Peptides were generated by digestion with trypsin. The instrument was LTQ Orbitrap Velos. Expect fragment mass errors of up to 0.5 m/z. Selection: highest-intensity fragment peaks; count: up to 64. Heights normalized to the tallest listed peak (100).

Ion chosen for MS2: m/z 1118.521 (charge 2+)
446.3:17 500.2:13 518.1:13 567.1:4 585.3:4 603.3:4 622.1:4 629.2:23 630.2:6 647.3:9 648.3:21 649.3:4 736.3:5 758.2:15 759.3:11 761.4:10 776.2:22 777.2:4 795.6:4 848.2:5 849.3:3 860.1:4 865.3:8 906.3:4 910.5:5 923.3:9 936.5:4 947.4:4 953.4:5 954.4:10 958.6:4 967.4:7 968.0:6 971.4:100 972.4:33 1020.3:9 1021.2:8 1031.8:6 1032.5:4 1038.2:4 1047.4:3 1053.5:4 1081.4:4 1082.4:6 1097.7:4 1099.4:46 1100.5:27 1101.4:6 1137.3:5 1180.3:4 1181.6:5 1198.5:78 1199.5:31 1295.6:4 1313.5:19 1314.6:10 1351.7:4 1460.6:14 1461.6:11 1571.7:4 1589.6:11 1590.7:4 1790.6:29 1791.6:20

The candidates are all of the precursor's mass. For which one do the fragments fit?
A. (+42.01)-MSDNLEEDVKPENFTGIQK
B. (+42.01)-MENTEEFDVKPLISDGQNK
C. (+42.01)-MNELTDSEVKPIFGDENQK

B
Matched b and y ion counts: 4 for A, 21 for B and 5 for C.

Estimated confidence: 99%
Assignments: 971.4 y9 | 1198.5 y11 | 1099.4 y10 | 972.4 y9 isotope | 1199.5 y11 isotope | 1790.6 b15 | 1100.5 y10 isotope | 629.2 b5-H2O | 776.2 b6 | 648.3 y6 or y12-H2O^2 | 1791.6 b15 isotope | 1313.5 y12 | 758.2 b6-H2O | 1460.6 y13 | 500.2 b4-H2O | 518.1 b4 | 1461.6 y13 isotope | 1589.6 y14 | 1314.6 y12 isotope | 954.4 y9-NH3 | 761.4 y7 | 1020.3 b8-H2O | 923.3 b7 | 647.3 b5 | 967.4 y17^2 | 1031.8 y18^2 | 1082.4 y10-NH3 | 910.5 y16^2 | 953.4 y9-H2O | 1137.3 b9 | 1181.6 y11-NH3 | 1590.7 y14 isotope | 906.3 b7-NH3 | 1081.4 y10-H2O | 777.2 b6 isotope | 1038.2 b8 | 1295.6 y12-H2O